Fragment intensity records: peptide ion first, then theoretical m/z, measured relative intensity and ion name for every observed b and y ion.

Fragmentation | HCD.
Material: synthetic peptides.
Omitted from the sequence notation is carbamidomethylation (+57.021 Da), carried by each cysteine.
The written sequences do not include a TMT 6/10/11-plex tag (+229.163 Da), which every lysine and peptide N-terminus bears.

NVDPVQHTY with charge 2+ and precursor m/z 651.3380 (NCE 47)
182.081	3	y(1)
283.129	2	y(2)
344.213	44	b(1)
420.188	1	y(3)
443.282	23	b(2)
558.308	100	b(3)
655.361	16	b(4)
754.430	7	b(5)
882.488	2	b(6)

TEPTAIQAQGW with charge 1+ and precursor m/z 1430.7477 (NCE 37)
205.097	2	y(1)
262.119	1	y(2)
331.218	35	b(1)
390.177	1	y(3)
460.260	98	b(2)
557.313	13	b(3)
658.361	60	b(4)
729.398	100	b(5)
842.482	45	b(6)
970.541	44	b(7)
1041.578	11	b(8)
1169.636	4	b(9)

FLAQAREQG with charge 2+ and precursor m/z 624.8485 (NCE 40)
204.098	8	y(2)
333.140	4	y(3)
377.239	66	b(1)
458.782	21	b(6)^2
489.242	11	y(4)
490.323	58	b(2)
523.303	12	b(7)^2
560.279	13	y(5)
561.360	100	b(3)
587.333	5	b(8)^2
688.337	27	y(6)
689.418	51	b(4)
759.374	37	y(7)
760.456	15	b(5)
872.458	49	y(8)

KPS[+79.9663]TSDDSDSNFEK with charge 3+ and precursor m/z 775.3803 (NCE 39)
294.218	73	b(1)^2
342.744	4	b(2)^2
376.276	100	y(1)
505.318	66	y(2)
587.428	87	b(1)
635.310	4	b(7)^2
652.387	49	y(3)
766.430	35	y(4)
853.462	56	y(5)
968.489	12	y(6)
1055.521	29	y(7)
1170.548	13	y(8)

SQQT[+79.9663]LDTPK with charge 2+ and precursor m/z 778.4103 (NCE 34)
317.202	16	b(1)
376.276	45	y(1)
445.261	22	b(2)
473.328	85	y(2)
573.319	27	b(3)
574.376	100	y(3)
689.403	24	y(4)
802.487	33	y(5)
982.444	15	b(6)

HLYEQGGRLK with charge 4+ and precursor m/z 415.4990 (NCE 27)
184.118	6	b(1)^2
240.660	6	b(2)^2
322.192	7	b(3)^2
351.745	4	y(4)^2
367.229	60	b(1)
376.276	20	y(1)
380.256	31	y(5)^2
386.713	13	b(4)^2
390.879	3	b(8)^3
444.285	55	y(6)^2
480.313	43	b(2)
489.360	7	y(2)
508.806	100	y(7)^2
590.338	49	y(8)^2
643.377	5	b(3)
646.880	6	y(9)^2
772.419	5	b(4)

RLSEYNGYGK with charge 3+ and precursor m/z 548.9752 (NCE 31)
193.639	3	b(1)^2
250.181	2	b(2)^2
293.697	5	b(3)^2
298.684	6	y(3)^2
327.195	2	y(4)^2
358.219	27	b(4)^2
376.276	25	y(1)
433.297	100	y(2)
439.750	16	b(5)^2
496.772	35	b(6)^2
525.282	43	b(7)^2
596.361	22	y(3)
606.814	28	b(8)^2
635.325	6	b(9)^2
653.382	38	y(4)
715.430	7	b(4)
767.425	14	y(5)
878.493	7	b(5)
930.488	10	y(6)
992.536	7	b(6)
1049.558	10	b(7)
1146.563	2	y(8)

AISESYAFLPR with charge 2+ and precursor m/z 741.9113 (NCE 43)
175.119	36	y(1)
272.172	66	y(2)
301.207	100	b(1)
385.256	13	y(3)
414.291	37	b(2)
501.323	18	b(3)
532.324	9	y(4)
603.361	9	y(5)
630.366	35	b(4)
717.398	60	b(5)
766.425	6	y(6)
853.457	23	y(7)
880.461	42	b(6)
951.498	53	b(7)
982.499	4	y(8)
1069.531	16	y(9)
1098.567	11	b(8)
1182.615	10	y(10)
1211.651	2	b(9)

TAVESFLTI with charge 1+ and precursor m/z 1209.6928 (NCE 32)
233.150	2	y(2)
331.218	31	b(1)
402.255	70	b(2)
501.323	74	b(3)
630.366	100	b(4)
717.398	98	b(5)
864.466	98	b(6)
977.551	71	b(7)
1078.598	27	b(8)

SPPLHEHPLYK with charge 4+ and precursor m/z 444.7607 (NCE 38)
317.202	80	b(1)
343.189	3	b(7)^3
375.242	6	y(4)^2
376.276	50	y(1)
381.229	27	b(5)^2
414.255	9	b(2)
443.771	3	y(5)^2
445.750	37	b(6)^2
511.308	1	b(3)
514.280	33	b(7)^2
539.339	100	y(2)
562.806	2	b(8)^2
576.822	3	y(7)^2
624.392	38	b(4)
652.423	21	y(3)
749.476	25	y(4)
761.451	9	b(5)
886.535	1	y(5)
890.493	14	b(6)

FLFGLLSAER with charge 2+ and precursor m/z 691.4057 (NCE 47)
175.119	100	y(1)
304.162	8	y(2)
373.214	2	y(7)^2
375.199	9	y(3)
377.239	76	b(1)
462.231	9	y(4)
490.323	36	b(2)
575.315	4	y(5)
637.391	16	b(3)
688.399	2	y(6)
694.413	52	b(4)
745.420	7	y(7)
807.497	19	b(5)
892.489	7	y(8)
920.581	3	b(6)
1005.573	5	y(9)
1007.613	1	b(7)
1207.692	2	b(9)

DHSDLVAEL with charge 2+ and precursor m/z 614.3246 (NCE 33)
132.102	3	y(1)
261.145	3	y(2)
332.182	3	y(3)
342.661	57	b(4)^2
345.197	2	b(1)
399.203	100	b(5)^2
448.737	46	b(6)^2
482.256	3	b(2)
484.256	32	b(7)^2
548.777	11	b(8)^2
569.288	3	b(3)
684.315	20	b(4)
797.399	27	b(5)
896.468	23	b(6)
967.505	12	b(7)
1096.547	2	b(8)

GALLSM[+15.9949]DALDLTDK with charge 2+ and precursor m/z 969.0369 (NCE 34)
287.192	6	b(1)
358.229	26	b(2)
376.276	100	y(1)
471.313	52	b(3)
491.303	16	y(2)
584.397	42	b(4)
592.350	19	y(3)
671.429	16	b(5)
705.434	52	y(4)
820.461	16	y(5)
933.491	23	b(7)
1004.583	32	y(7)
1117.612	6	b(9)
1119.609	10	y(8)
1232.639	16	b(10)
1345.724	3	b(11)
1353.677	10	y(10)
1561.798	6	b(13)